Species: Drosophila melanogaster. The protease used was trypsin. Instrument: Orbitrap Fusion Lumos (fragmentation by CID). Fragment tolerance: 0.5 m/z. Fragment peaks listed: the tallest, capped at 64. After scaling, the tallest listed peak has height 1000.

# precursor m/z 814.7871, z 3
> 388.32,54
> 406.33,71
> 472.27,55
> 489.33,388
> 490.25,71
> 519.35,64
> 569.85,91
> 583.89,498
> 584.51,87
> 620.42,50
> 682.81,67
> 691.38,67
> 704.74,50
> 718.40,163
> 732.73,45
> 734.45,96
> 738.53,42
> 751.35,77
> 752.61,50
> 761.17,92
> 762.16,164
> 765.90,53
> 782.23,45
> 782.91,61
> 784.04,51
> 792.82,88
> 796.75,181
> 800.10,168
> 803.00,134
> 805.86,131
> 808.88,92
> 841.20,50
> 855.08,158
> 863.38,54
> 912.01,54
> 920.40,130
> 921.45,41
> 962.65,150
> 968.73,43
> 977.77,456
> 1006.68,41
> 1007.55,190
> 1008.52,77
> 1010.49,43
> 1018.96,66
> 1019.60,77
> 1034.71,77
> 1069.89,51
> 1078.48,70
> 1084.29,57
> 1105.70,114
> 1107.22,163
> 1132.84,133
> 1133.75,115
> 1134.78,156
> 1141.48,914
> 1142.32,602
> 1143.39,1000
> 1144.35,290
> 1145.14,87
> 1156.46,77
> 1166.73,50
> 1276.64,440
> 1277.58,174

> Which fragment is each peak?
489.33: y4 | 691.38: y6 +SD | 863.38: y8 +TA | 920.40: y9 +G | 1007.55: y10 +S | 1078.48: y11 +A | 1276.64: y13 +PT | 855.08: y14 2+ +K[+304.2071] | 912.01: y15 2+ +N | 962.65: y16 2+ +T | 406.33: b1 +[+304.2071]-T | 519.35: b2 +I | 620.42: b3 +T | 734.45: b4 +N | 1166.73: b5 +K[+304.2071] | 583.89: b5 2+ | 718.40: b8 2+ +PTA | 762.16: b9 2+ +S | 841.20: b11 2+ +GT | 977.77: b14 2+ +ASD | 1034.71: b15 2+ +N | 1084.29: b16 2+ +V | 1134.78: b17 2+ +T | 472.27: y4-NH3 | 808.88: prec-H2O 3+ | 490.25: y4 isotope | 921.45: y9 isotope | 1008.52: y10 isotope | 1277.58: y13 isotope

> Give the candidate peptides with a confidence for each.
[+304.2071]-TITNK[+304.2071]PTASGTASDNVTR, very high

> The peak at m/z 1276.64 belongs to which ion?
m/z 1276.64 is due to y13, that is, the last 13 residues (PTASGTASDNVTR), charge 1+.

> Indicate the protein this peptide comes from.
205 kDa microtubule-associated protein (Map205, P23226), residues 908 to 925.

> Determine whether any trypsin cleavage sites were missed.
The peptide contains none.

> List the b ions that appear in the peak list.
b1, b2, b3, b4, b5, b8, b9, b11, b14, b15, b16 and b17.